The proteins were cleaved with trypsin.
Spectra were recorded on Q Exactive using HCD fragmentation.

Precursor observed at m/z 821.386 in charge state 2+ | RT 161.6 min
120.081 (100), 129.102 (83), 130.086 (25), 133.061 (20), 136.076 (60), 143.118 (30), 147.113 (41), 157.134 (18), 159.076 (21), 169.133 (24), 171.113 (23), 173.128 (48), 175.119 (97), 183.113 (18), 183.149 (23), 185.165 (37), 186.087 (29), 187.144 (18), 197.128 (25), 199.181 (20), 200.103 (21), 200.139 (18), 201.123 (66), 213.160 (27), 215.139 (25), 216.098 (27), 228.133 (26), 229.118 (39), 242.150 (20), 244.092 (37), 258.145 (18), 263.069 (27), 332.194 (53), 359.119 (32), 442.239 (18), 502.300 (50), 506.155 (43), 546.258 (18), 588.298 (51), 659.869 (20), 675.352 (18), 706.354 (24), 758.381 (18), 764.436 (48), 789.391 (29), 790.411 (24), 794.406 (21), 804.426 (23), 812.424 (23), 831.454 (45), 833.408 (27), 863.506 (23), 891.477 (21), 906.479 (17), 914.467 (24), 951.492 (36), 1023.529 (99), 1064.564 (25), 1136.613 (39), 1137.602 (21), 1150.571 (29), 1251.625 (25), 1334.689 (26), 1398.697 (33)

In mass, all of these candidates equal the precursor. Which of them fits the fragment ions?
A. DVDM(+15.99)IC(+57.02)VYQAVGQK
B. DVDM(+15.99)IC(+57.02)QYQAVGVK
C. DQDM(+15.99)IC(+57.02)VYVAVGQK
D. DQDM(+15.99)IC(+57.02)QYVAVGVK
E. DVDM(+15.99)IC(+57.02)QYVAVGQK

Answer C: DQDM(+15.99)IC(+57.02)VYVAVGQK. Matching the b and y ions to the spectrum gives 3 for A, 2 for B, 10 for C, 8 for D and 4 for E.

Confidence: 99%
Fragment ions:
m/z 147.11: y(1)
m/z 332.19: y(3)
m/z 502.30: y(5)
m/z 764.44: y(7)
m/z 863.51: y(8)
m/z 1023.53: y(9)
m/z 1136.61: y(10)
m/z 244.09: b(2)
m/z 359.12: b(3)
m/z 506.16: b(4)
m/z 129.10: y(1)-H2O
m/z 130.09: y(1)-NH3
m/z 258.15: y(2)-NH3
m/z 216.10: a(2)
m/z 228.13: internal AVG
m/z 136.08: imm Y